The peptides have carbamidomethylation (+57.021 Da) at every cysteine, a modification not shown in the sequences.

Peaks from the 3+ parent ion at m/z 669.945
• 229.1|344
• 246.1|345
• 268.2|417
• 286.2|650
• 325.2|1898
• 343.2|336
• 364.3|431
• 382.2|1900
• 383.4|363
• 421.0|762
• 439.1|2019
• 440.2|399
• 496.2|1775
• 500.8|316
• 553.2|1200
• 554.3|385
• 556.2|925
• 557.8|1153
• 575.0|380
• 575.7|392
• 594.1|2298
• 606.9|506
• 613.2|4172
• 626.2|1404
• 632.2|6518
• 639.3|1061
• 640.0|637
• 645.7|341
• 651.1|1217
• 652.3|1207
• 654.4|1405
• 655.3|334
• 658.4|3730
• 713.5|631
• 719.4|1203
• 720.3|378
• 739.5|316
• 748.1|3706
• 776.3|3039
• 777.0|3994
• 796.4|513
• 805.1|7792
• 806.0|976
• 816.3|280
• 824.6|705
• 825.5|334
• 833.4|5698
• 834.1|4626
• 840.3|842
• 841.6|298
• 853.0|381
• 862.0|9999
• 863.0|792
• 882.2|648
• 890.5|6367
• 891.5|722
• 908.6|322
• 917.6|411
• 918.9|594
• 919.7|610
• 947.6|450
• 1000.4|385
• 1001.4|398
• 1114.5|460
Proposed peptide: GGGGGGGGGGCYNCGETGHIAR (confident, 99%)
Bonds covered: 16 of 21
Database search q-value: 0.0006
Protein match: Cold shock protein-1 (P0582D05.112, A0A0P0XBD5)
Observed mass: 2006.813 Da
Stretches of unproven order: G10-C11, G15-E16, G18-I20, A21-R22
Assigned peaks: 246.1 y2, 286.2 b5, 343.2 b6, 382.2 b7-H2O, 383.4 b7-H2O M+1, 496.2 y4 or b9-H2O, 500.8 y9^2+, 553.2 y5, 554.3 y5 M+1, 556.2 y16^3+, 557.8 y10^2+, 594.1 y18^3+, 613.2 b15^2+ or y19^3+, 626.2 y20-H2O^3+ or y20-NH3^3+, 632.2 y20^3+, 639.3 y11^2+, 651.1 y21^3+, 654.4 y6, 655.3 y6 M+1, 719.4 y12^2+ or b17-H2O^2+, 748.1 y13^2+, 776.3 y14^2+, 805.1 y15^2+, 833.4 y16^2+, 840.3 y8, 862.0 y17^2+, 890.5 y18^2+, 918.9 y19^2+, 947.6 y20^2+, 1000.4 y9, 1114.5 y10

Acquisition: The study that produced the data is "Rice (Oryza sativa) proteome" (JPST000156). Sample origin: Oryza sativa. The sample: material: undifferentiated cultured cells; extract: tryptic digest; fraction: IEF fraction 4. The proteins were cleaved with trypsin. Recorded on LTQ Orbitrap. Fragment m/z values are accurate only to about 0.5.